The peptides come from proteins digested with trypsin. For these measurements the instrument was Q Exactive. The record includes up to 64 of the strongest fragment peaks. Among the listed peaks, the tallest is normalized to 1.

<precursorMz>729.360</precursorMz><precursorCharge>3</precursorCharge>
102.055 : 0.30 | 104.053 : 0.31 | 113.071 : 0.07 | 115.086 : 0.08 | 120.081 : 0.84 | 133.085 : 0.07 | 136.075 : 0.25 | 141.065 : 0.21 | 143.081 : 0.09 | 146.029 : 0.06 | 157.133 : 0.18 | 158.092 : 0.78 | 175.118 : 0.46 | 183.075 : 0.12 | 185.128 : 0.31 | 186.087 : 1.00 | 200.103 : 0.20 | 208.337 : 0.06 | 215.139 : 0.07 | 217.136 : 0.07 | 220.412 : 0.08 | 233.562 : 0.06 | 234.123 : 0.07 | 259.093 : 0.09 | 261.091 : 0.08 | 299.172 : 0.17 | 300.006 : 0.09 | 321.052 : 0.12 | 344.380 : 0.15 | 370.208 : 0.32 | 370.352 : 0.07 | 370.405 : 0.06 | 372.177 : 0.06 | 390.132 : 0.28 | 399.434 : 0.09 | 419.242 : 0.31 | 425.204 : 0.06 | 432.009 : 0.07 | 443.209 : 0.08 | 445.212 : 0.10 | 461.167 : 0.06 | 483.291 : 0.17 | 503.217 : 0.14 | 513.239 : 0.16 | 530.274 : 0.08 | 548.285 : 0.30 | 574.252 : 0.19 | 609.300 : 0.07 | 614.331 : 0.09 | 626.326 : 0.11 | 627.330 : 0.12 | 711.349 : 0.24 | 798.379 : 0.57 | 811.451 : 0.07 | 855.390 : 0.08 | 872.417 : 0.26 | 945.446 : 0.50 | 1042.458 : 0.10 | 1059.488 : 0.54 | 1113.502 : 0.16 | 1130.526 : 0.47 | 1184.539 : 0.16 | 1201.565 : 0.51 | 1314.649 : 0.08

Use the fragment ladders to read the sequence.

Precursor: m/z 729.360; charge: 3+; neutral mass: 2185.058 Da.

y series, reading in from the C-terminus, initial value water plus a proton (19.018):
y1 175.118: +156.100 = R
y3 419.242: +244.124 = a gap, perhaps F + P, or L/I + M
y4 548.285: +129.043 = E
y5 711.349: +163.064 = Y
y6 798.379: +87.030 = S
y7 945.446: +147.067 = F
y8 1059.488: +114.042 = N
y9 1130.526: +71.038 = A
y10 1201.565: +71.039 = A
y11 1314.649: +113.084 = L/I
Between the last y ion and the whole peptide (MH+): 871.42 = residues left unassigned

b ladder from the N-terminus, baseline proton = 1.007:
b2 186.087: +185.080 = a gap, perhaps A + N, or G + Q
b3 299.172: +113.085 = L/I
b4 370.208: +71.036 = A
b5 483.291: +113.083 = L/I
b6 614.331: +131.040 = M
b8 872.417: +258.086 = a mass that would fit E + E

Reading, N- to C-terminus: {185.080}LALM{258.086}LAANFSYE{244.124}R (unresolved stretches are given as masses). Read L as L or I.

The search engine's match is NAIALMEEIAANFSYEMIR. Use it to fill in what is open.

Gap 185.080 -> NA (185.080)
Gap 258.086 -> EE (258.085)
Gap 244.124 -> MI (244.125)
The peptide's calculated mass is 2185.055 Da.

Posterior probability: 99%
Fragment ions: 175.12: y1; 419.24: y3; 548.29: y4; 711.35: y5; 798.38: y6; 945.45: y7; 1059.49: y8; 1130.53: y9; 1201.57: y10; 1314.65: y11; 186.09: b2; 299.17: b3; 370.21: b4; 483.29: b5; 614.33: b6; 872.42: b8; 530.27: y4-H2O; 1042.46: y8-NH3; 1113.50: y9-NH3; 1184.54: y10-NH3; 855.39: b8-NH3; 158.09: a2; 115.09: int(AA-CO); 143.08: int(AA); 157.13: int(AI-CO); 185.13: int(AI); 259.09: int(EE); 261.09: int(ME); 372.18: int(EEI); 390.13: int(MEE); 443.21: int(EEIA); 445.21: int(ALME); 503.22: int(LMEE); 102.06: immonium E; 104.05: immonium M; 120.08: immonium F; 136.08: immonium Y